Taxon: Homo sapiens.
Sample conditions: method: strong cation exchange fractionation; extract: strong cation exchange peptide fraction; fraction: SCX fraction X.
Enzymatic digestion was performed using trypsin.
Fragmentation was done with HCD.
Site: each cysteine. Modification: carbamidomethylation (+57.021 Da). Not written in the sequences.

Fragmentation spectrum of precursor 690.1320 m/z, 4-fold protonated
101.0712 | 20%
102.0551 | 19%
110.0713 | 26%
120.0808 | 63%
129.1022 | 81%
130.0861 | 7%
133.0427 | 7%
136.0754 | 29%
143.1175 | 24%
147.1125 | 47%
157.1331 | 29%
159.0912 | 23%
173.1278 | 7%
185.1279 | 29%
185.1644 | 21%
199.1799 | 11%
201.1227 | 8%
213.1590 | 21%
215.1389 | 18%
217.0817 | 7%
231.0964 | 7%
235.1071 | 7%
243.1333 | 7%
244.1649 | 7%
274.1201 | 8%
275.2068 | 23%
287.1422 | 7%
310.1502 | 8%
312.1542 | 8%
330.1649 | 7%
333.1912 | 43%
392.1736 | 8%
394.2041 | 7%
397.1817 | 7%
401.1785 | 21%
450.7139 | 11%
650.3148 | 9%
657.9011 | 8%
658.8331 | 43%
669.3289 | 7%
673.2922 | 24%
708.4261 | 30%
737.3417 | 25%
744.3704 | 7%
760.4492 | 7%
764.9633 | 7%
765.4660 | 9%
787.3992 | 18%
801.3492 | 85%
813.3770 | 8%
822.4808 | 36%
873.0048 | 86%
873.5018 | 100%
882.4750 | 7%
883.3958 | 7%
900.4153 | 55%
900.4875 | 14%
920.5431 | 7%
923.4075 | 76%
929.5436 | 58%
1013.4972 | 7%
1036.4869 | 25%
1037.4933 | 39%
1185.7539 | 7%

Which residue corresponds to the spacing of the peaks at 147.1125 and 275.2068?
Gap 128.0943: lysine (K), residue mass 128.0950.

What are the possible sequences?
TAHSFEQVLTDITEAIKLETGVVKK (confident)

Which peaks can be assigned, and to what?
147.11	y1
275.21	y2
760.45	y7
1185.75	y11
657.90	y12 2+
708.43	y13 2+
764.96	y14 2+
822.48	y15 2+
873.00	y16 2+
929.54	y17 2+
310.15	b3
397.18	b4
673.29	b6
801.35	b7
401.18	b7 2+
900.42	b8
450.71	b8 2+
1013.50	b9
129.10	y1-H2O
130.09	y1-NH3
920.54	y17-H2O 2+
392.17	b7-H2O 2+
883.40	b8-NH3
157.13	int(AI-CO)
185.13	int(AI)
185.16	int(VL-CO)
213.16	int(VL)
215.14	int(LT)
217.08	int(TD)
231.10	int(TE)
235.11	int(SF)
243.13	int(LE)
312.15	int(LTD-H2O)
330.16	int(LTD)
101.07	imm Q
102.06	imm E
110.07	imm H
120.08	imm F
765.47	y14 2+ 13C
873.50	y16 2+ 13C

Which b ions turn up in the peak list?
b3, b4, b6, b7, b8 and b9.

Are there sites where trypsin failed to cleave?
Total missed: 2 (after K17 and K24).